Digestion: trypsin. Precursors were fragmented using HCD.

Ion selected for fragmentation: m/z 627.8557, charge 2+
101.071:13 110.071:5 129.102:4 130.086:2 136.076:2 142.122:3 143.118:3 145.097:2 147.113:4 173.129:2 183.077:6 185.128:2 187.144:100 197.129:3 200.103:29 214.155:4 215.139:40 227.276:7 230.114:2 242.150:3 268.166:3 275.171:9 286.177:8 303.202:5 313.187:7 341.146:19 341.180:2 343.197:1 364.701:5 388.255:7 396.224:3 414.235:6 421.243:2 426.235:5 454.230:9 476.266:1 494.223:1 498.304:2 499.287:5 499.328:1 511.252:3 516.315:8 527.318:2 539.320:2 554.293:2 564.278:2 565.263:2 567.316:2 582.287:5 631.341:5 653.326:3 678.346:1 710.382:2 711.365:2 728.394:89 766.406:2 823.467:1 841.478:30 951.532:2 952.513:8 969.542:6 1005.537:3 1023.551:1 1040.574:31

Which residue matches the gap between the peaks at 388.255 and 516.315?
The peaks are 128.060 apart, matching glutamine (Q) with residue mass 128.059.

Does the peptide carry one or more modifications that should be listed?
No modifications to list.

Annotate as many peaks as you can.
{"101.071": "imm(Q)", "129.102": "y1-H2O", "130.086": "y1-NH3", "147.113": "y1", "185.128": "int IA", "187.144": "a2", "197.129": "b2-H2O", "200.103": "int AQ", "214.155": "int QL-CO", "215.139": "b2", "242.150": "int QL", "268.166": "b3-H2O", "275.171": "y3", "286.177": "b3", "313.187": "int IAQ", "341.146": "int PDQ", "364.701": "y7 2+", "388.255": "y4", "396.224": "b4-H2O", "414.235": "b4", "421.243": "y8 2+", "454.230": "int QLPD", "476.266": "y9-H2O 2+", "499.287": "y5-NH3", "499.328": "a5", "511.252": "int PDQIG", "516.315": "y5", "527.318": "b5", "582.287": "int PDQIGA", "631.341": "y6", "710.382": "y7-H2O", "711.365": "y7-NH3", "728.394": "y7", "823.467": "y8-H2O", "841.478": "y8", "951.532": "y9-H2O", "952.513": "y9-NH3", "969.542": "y9", "1023.551": "y10-NH3", "1040.574": "y10"}

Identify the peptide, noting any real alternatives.
TIAQLPDQIGAK
ID confidence: 99%

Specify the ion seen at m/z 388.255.
The signal at m/z 388.255 corresponds to y4, namely the last 4 residues (IGAK), charge 1+.

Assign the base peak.
For m/z 187.144, the assignment is a2: the first 2 residues (TI), charge 1+, minus CO.

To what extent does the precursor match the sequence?
m/z (calc) = 627.8563; error = -0.9 ppm.